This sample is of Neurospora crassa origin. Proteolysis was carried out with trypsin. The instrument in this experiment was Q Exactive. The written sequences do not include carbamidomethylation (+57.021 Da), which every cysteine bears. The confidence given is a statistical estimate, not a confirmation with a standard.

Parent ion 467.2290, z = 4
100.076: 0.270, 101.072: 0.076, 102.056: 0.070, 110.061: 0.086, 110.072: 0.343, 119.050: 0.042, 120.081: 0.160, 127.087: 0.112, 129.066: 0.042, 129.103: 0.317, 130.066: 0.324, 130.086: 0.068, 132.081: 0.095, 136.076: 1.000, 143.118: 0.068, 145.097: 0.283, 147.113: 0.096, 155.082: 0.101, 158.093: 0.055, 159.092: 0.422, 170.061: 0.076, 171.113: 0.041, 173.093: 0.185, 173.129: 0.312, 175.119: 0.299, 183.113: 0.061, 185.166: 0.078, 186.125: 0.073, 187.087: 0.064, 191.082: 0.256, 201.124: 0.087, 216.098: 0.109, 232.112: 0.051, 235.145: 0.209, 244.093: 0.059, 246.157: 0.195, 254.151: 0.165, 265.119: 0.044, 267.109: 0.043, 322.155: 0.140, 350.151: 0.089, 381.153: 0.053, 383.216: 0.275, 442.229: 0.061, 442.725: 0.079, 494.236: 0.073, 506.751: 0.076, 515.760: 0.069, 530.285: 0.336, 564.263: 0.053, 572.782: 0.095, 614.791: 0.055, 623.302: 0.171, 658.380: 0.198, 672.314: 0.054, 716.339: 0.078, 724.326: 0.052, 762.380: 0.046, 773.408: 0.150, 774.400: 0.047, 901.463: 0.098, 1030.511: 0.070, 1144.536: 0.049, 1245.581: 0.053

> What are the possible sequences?
ATVYWTNEQDKFHAR (0.99)

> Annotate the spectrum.
y1 175.12, y2 246.16, y3 383.22, y4 530.29, y5 658.38, y6 773.41, y7 901.46, y8 1030.51, y8^2 515.76, y9 1144.54, y9^2 572.78, y10 1245.58, y10^2 623.30, y11^2 716.34, b2 173.09, y1-NH3 158.09, y7-H2O^2 442.23, y7-NH3^2 442.73, y8-H2O^2 506.75, y9-NH3^2 564.26, y10-NH3^2 614.79, b2-H2O 155.08, b3-H2O 254.15, a2 145.10, int TV-CO 173.13, int TV-H2O 183.11, int TV 201.12, int TN 216.10, int NE 244.09, int YW-CO 322.16, int YW 350.15, immonium Q 101.07, immonium E 102.06, immonium H 110.07, immonium F 120.08, immonium Y 136.08, immonium W 159.09

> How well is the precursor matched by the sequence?
The calculated m/z equals 467.2287; accordingly, the error equals +0.7 ppm.

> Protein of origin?
Large ribosomal subunit protein mL67 (mhr1, Q7RYM5), residues 250 to 264.

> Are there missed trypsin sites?
1, on the C-terminal side of K11.

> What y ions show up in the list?
y1, y2, y3, y4, y5, y6, y7, y8, y9, y10 and y11.